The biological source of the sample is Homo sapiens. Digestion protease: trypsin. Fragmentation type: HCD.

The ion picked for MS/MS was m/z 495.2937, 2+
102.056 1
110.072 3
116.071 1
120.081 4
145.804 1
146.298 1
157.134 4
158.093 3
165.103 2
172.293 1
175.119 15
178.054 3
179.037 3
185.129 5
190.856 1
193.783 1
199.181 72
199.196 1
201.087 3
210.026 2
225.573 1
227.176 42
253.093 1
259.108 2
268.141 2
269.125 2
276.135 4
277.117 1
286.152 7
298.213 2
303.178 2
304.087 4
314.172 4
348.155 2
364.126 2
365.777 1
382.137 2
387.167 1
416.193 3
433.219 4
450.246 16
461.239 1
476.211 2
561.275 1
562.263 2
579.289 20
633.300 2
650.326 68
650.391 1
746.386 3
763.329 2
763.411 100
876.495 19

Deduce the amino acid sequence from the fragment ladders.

The precursor m/z of 495.2937 at charge 2+ translates to a neutral mass of 988.573 Da.

y ladder, starting at 19.018 for water plus a proton, read from the C-terminus:
y1 175.119: +156.101 = R
y2 303.178: +128.059 = Q
y3 450.246: +147.068 = F
y4 579.289: +129.043 = E
y5 650.326: +71.037 = A
y6 763.411: +113.085 = L/I
y7 876.495: +113.084 = L/I
Subtract the last y ion from the whole peptide (MH+): 113.09 = L/I

Matched peptide: ILIAEFQR. Calculated mass: 988.571 Da. The ladders do not distinguish L from I.

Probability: 0.99
Fragment assignments: imm. E (102.056); imm. F (120.081); internal-IA-28 (157.134); y1-17 (158.093); y1 (175.119); internal-IA (185.129); a2 (199.181); internal-AE (201.087); b2 (227.176); internal-EF-18 (259.108); internal-FQ (276.135); internal-EF (277.117); y2-17 (286.152); internal-LIA (298.213); y2 (303.178); internal-IAE (314.172); internal-AEF (348.155); y3-17 (433.219); y3 (450.246); internal-IAEF (461.239); internal-AEFQ (476.211); y4-18 (561.275); y4-17 (562.263); y4 (579.289); y5-17 (633.300); y5 (650.326); y6-17 (746.386); y6 (763.411); y7 (876.495)